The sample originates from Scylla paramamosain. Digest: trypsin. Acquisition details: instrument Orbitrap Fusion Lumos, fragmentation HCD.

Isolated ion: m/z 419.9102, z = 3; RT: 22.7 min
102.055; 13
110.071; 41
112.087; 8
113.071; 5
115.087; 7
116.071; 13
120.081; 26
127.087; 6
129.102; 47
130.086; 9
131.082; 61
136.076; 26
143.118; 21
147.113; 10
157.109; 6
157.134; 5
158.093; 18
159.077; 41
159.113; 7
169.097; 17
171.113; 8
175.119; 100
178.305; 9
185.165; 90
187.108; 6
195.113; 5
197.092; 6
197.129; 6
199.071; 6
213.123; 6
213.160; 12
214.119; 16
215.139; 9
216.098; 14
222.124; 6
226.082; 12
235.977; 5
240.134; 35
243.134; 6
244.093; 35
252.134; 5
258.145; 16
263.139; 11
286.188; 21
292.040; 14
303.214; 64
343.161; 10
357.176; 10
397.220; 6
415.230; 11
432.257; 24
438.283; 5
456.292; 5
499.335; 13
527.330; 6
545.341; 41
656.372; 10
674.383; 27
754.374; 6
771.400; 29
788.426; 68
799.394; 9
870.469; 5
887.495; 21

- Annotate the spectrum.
  102.055 imm. E; 112.087 imm. R-NH3; 131.082 internal SA-CO; 143.118 internal AV-CO; 157.109 y1-H2O; 158.093 y1-NH3; 159.077 internal SA; 159.113 internal VS-CO; 169.097 internal VS-H2O; 171.113 internal AV; 175.119 y1; 185.165 a2; 187.108 internal VS; 213.160 b2; 214.119 internal VN; 215.139 internal EI-CO; 216.098 internal NE-CO; 226.082 internal NE-H2O; 240.134 internal EK-H2O; 243.134 internal EI; 244.093 internal NE; 258.145 internal EK; 286.188 y2-NH3; 303.214 y2; 343.161 internal VNE; 357.176 internal NEI; 415.230 y3-NH3; 432.257 y3; 527.330 y4-H2O; 545.341 y4; 656.372 y5-H2O; 674.383 y5; 771.400 y6-NH3; 788.426 y6; 870.469 y7-NH3; 887.495 y7

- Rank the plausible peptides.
  LVSAVNEIEKR [firm]